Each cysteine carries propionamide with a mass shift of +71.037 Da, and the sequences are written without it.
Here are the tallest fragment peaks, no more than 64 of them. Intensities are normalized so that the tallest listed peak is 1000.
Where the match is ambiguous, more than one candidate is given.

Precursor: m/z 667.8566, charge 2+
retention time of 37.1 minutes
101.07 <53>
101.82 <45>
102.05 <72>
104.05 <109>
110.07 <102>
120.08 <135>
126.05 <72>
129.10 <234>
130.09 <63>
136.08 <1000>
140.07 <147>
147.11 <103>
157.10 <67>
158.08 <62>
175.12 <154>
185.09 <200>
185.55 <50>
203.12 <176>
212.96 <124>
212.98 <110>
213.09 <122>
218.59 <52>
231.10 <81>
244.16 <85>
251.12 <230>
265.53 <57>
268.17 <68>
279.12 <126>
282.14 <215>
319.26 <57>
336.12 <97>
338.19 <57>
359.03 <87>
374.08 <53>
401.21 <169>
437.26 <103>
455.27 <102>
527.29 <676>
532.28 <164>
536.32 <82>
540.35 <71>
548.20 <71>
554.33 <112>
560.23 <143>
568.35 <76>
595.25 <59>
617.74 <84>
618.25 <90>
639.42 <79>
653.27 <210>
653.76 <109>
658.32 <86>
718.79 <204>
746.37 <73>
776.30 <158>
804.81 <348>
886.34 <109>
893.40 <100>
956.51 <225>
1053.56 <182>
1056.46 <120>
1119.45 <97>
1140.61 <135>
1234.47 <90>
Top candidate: PPSPPIVDTAQGR, 0.99
Formula: C58H95N17O19; Monoisotopic mass: 1333.6990 Da; Mass error: -0.3 ppm; Share of listed intensity explained: 21%; Bond coverage: 6 of 12; Protein match: Carboxylic ester hydrolase (BREH1, F6RL89); Taxon: Bos taurus; Precursor neutral mass: 1333.699 Da; Cleavage: one end was not made by the enzyme
Fragment assignments: y1 175.12; y5 532.28; y7 746.37; y9 956.51; y10 1053.56; y10++ 527.29; y11 1140.61; b3 282.14; immonium Q 101.07

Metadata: The biological material was derived from Bos taurus. Recorded for this sample: strain: German Holstein; material: kidney cortex and medulla; medium: total mixed ration, 15% crude protein. Protease used: trypsin. Acquired on Q Exactive HF.